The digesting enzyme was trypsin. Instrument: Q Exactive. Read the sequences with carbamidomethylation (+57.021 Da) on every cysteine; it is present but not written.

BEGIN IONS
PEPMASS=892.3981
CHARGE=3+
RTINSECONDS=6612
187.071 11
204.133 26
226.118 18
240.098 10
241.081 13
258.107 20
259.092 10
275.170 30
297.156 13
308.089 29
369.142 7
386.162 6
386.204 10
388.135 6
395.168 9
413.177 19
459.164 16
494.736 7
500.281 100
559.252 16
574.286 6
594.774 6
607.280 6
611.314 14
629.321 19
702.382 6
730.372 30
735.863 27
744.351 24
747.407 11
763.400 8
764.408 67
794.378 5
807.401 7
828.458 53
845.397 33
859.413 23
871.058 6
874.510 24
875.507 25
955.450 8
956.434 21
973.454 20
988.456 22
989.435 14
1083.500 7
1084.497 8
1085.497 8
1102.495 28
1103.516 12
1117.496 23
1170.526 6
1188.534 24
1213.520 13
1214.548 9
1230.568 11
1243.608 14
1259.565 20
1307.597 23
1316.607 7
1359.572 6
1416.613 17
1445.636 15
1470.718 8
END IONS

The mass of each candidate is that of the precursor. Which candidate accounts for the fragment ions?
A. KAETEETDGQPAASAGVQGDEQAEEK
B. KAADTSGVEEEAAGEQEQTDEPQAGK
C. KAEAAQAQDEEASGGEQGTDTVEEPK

Answer: B (KAADTSGVEEEAAGEQEQTDEPQAGK). The b and y ion matches total 0 for A, 23 for B and 1 for C.

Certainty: 90%
Annotated peaks:
int AD	187.071
y(2)	204.133
int PQ	226.118
int EQ-H2O	240.098
int EE-H2O	241.081
int EQ	258.107
int EE	259.092
y(3)	275.170
int PQA	297.156
int QEQ	386.162
b(4)	386.204
int EEE	388.135
b(10)++	494.736
y(5)	500.281
b(11)++	559.252
b(6)	574.286
b(12)++	594.774
y(6)-H2O	611.314
y(6)	629.321
b(8)	730.372
y(7)	744.351
y(8)	845.397
b(9)	859.413
y(9)-H2O	955.450
y(9)-NH3	956.434
y(9)	973.454
b(10)	988.456
y(10)-H2O	1084.497
y(10)-H2O iso1	1085.497
y(10)	1102.495
b(11)	1117.496
b(12)-H2O	1170.526
b(12)	1188.534
y(11)-NH3	1213.520
y(11)	1230.568
b(13)	1259.565
b(14)	1316.607
y(13)	1416.613
b(15)	1445.636